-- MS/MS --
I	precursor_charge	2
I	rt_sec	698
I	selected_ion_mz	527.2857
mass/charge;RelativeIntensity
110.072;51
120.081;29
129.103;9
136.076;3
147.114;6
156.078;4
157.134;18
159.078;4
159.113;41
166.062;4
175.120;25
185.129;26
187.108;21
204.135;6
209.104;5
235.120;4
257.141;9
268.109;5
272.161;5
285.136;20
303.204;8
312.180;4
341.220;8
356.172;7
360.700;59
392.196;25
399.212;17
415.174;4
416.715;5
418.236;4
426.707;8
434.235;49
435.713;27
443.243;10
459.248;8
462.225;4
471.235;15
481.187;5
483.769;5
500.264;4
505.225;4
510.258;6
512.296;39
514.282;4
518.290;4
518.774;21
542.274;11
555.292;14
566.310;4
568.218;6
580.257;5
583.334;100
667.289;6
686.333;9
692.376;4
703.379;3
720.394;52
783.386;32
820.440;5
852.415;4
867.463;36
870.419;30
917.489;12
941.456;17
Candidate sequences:
1) SVFHALSHR: firm, 99%
PTMs: none | Molecular formula: C47H72N16O12 | Mass error: +5.0 ppm | Backbone bonds with an ion: 8 of 8 | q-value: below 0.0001 | Precursor neutral mass: 1052.557 Da | Order not shown by the fragments: none
Fragment ions: 110.072 Imm-H | 120.081 Imm-F | 157.134 int AL-CO | 159.113 a2 | 175.120 y1 | 185.129 int AL | 187.108 b2 | 209.104 int HA | 257.141 int FH-CO | 272.161 int ALS | 285.136 int FH | 312.180 y2 | 356.172 int FHA | 360.700 y6^2+ | 399.212 y3 | 434.235 y7^2+ | 443.243 a4 | 471.235 b4 | 483.769 y8^2+ | 512.296 y4 | 514.282 a5 | 518.774 prec-NH3^2+ | 542.274 b5 | 566.310 y5-NH3 | 583.334 y5 | 720.394 y6 | 867.463 y7

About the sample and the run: Species listed for the study: Nitratidesulfovibrio vulgaris str. Hildenborough and Methanococcus maripaludis S2. Sample details: material: whole cells; medium: CCMA medium, anaerobic, 37 °C; time: stationary phase. Protease: trypsin. Setup: Orbitrap Exploris 480, HCD.